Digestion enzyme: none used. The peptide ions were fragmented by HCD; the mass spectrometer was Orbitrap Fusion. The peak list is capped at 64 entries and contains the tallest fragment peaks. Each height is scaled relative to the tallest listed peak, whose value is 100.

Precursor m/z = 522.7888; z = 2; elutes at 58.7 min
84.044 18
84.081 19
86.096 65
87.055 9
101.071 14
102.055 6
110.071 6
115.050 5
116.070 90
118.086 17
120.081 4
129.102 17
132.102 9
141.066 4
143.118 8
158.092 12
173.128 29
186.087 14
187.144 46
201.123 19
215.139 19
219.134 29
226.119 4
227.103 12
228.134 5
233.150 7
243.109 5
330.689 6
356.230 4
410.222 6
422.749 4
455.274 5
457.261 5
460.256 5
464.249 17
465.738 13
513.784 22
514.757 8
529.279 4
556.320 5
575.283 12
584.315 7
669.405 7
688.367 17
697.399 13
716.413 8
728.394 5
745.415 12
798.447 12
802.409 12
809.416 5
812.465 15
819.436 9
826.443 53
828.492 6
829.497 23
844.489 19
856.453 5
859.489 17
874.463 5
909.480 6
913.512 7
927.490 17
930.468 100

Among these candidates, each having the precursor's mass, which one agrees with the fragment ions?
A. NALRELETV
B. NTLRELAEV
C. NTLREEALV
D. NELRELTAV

A. Ion matches (b and y): 10 for A, 4 for B, 3 for C and 4 for D.

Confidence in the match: secure, 99%
Ion assignments:
84.044	E-H2O immonium
86.096	L/I immonium
87.055	a1+
102.055	E immonium
118.086	y1+
158.092	a2+
186.087	b2+
201.123	y2-H2O+
219.134	y2+
455.274	b4+
464.249	b8++
513.784	prec-H2O++
556.320	a5+
584.315	b5+
669.405	a6+
697.399	b6+
728.394	y6-H2O+
798.447	a7+
809.416	b7-NH3+
826.443	b7+
859.489	y7+
909.480	b8-H2O+
927.490	b8+